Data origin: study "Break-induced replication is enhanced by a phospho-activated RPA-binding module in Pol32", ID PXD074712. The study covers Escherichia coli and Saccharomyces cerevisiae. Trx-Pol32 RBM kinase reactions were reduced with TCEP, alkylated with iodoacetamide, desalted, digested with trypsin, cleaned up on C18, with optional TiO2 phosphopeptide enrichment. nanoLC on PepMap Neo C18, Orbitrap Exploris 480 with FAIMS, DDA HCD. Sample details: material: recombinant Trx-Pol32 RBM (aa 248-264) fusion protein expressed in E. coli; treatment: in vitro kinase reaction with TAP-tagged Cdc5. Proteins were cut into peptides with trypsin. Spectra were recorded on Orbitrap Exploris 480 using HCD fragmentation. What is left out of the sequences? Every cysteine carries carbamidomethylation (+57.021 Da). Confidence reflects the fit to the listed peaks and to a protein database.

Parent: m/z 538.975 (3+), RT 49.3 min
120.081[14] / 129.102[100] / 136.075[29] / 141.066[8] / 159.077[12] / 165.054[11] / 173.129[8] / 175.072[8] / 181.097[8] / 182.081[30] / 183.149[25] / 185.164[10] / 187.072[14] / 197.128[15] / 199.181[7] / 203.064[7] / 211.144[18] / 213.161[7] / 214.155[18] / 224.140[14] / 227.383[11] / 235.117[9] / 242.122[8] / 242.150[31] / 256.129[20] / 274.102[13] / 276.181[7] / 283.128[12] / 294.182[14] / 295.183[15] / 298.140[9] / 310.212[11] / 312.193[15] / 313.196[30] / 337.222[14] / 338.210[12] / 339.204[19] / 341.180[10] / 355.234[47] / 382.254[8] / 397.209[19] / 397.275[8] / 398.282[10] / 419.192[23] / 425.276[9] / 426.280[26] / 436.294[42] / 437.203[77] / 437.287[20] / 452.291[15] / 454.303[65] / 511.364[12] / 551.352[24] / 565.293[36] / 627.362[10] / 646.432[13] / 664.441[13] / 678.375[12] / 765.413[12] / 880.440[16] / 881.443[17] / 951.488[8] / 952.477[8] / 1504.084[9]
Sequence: QLIVPLADSLKPGTY - 0.99
Mods: none
Elemental formula: C75H123N17O22
Monoisotopic mass: 1613.9029 Da
Explained intensity: 63%
Bonds covered: 12 of 14
Protein: Protein YobA (yobA, P0AA57)
Protein positions: 87-101
Organism: Escherichia coli
Measured neutral mass: 1613.903 Da
Cleavage: one end was not made by the enzyme
Order not fixed by the main ion series: Q1-L2, P12-G13
Fragment ions:
m/z 437.203: y4
m/z 454.303: b4
m/z 355.234: b3
m/z 436.294: b4-H2O
m/z 565.293: y5
m/z 242.150: b2
m/z 182.081: y1
m/z 136.075: immonium Y
m/z 183.149: internal PL-CO
m/z 551.352: b5
m/z 419.192: y4-H2O
m/z 256.129: internal PGT
m/z 397.209: internal PLAD
m/z 214.155: a2
m/z 211.144: internal PL
m/z 881.443: y8 M+1
m/z 880.440: y8
m/z 197.128: internal VP
m/z 224.140: b2-H2O
m/z 337.222: b3-H2O
m/z 187.072: internal AD
m/z 664.441: b6
m/z 274.102: internal ADS
m/z 646.432: b6-H2O
m/z 765.413: y7
m/z 678.375: y6
m/z 338.210: b3-NH3
m/z 283.128: y2
m/z 159.077: internal GT
m/z 310.212: internal IVP
m/z 185.164: internal IV-CO
m/z 175.072: internal DS-CO
m/z 141.066: internal GT-H2O
m/z 203.064: internal DS
m/z 213.161: internal IV